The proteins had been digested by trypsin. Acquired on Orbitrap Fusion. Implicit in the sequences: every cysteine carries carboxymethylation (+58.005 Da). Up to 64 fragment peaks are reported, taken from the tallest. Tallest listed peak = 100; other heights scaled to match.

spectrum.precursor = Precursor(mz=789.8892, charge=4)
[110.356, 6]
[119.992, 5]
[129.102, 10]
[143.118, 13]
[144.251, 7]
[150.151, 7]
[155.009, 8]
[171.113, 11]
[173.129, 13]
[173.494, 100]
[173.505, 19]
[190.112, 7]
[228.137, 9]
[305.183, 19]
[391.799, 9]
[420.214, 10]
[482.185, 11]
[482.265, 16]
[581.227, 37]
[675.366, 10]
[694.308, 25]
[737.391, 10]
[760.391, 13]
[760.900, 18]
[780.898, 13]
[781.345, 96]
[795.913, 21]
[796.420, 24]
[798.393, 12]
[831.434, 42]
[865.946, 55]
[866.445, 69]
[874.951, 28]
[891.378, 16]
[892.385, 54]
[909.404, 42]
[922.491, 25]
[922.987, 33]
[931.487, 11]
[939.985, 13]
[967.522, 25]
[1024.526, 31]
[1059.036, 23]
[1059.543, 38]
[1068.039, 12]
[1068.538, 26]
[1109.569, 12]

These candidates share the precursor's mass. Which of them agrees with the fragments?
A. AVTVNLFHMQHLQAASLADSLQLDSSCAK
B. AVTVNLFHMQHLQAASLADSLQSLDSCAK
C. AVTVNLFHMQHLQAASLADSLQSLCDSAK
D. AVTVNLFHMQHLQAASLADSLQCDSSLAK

AVTVNLFHMQHLQAASLADSLQSLCDSAK, option C. How many b and y ions does each candidate match? 10 for A, 12 for B, 14 for C and 10 for D.

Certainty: 0.99
Fragment matches:
y3 305.183
y4 420.214
y5 581.227
y6 694.308
y7 781.345
y8 909.404
b2 171.113
b13^2 760.391
b14^2 795.913
b15^2 831.434
b16^2 874.951
b17^2 931.487
b19^2 1024.526
b20^2 1068.039
y1-H2O 129.102
y8-H2O 891.378
y8-NH3 892.385
b16-H2O^2 865.946
b16-NH3^2 866.445
b17-H2O^2 922.491
b17-NH3^2 922.987
b20-H2O^2 1059.036
b20-NH3^2 1059.543
a2 143.118
NL internal 228.137
b14^2+i 796.420
b20^2+i 1068.538